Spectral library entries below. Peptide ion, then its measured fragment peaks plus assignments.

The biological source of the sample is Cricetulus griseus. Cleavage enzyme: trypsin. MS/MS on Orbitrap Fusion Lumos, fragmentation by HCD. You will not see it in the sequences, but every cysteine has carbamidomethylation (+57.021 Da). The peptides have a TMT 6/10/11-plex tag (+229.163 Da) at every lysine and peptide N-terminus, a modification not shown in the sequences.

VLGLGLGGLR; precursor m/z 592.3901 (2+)
158.092 : 0.10 "y1-NH3"
173.149 : 0.04
175.119 : 0.31 "y1"
178.262 : 0.37
228.134 : 0.06 "int(GLG)"
230.170 : 1.00 "whole tag"
248.181 : 0.06
271.176 : 0.07 "y2-NH3"
301.244 : 0.31 "a1"
328.198 : 0.05 "y3-NH3"
329.239 : 0.37 "b1"
370.245 : 0.04
376.276 : 0.80
385.220 : 0.09 "y4-NH3"
400.276 : 0.05
402.246 : 0.05 "y4"
442.322 : 0.15 "b2"
491.304 : 0.05
499.345 : 0.20 "b3"
548.324 : 0.11
555.327 : 0.07 "y6-NH3"
572.352 : 0.09 "y6"
574.340 : 0.05
583.385 : 0.08 "parent-H2O²⁺"
612.428 : 0.14 "b4"
669.450 : 0.47 "b5"
685.436 : 0.04 "y7"
742.457 : 0.30 "y8"
754.539 : 0.05 "a6"
782.534 : 0.10 "b6"
838.514 : 0.05 "y9-NH3"
839.555 : 0.09 "b7"
855.541 : 0.57 "y9"
896.577 : 0.28 "b8"
954.610 : 0.20
1008.621 : 0.07
1011.633 : 0.05
1025.647 : 0.52
1027.648 : 0.45
1029.654 : 0.68
Probability: 0.99